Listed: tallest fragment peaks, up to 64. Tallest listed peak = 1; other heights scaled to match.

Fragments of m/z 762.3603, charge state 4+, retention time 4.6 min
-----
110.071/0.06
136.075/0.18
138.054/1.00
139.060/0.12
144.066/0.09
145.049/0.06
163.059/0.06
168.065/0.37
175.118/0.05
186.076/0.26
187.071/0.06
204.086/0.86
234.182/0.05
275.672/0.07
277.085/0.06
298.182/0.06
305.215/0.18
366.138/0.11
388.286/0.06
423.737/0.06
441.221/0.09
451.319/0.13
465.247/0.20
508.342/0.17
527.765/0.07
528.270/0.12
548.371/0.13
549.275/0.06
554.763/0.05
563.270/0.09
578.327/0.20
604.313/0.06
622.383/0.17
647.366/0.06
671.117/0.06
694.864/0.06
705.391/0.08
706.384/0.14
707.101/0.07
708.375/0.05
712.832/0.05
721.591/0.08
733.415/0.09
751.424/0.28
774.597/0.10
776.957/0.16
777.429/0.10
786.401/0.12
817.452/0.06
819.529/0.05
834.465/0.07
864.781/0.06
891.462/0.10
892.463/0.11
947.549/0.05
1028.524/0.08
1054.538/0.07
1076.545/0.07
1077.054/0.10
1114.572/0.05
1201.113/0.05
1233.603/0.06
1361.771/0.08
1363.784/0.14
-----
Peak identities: none made
Best hit: no peptide assigned
Measured neutral mass: 3045.412 Da

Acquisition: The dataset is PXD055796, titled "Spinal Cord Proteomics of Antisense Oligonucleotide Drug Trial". Sample source (organism): Homo sapiens. The sample: run type: fraction series; material: spinal cord tissue; extract: high-pH reversed-phase peptide fraction; fraction: 87. The digestion used trypsin. Spectra were recorded on Orbitrap Astral using HCD fragmentation.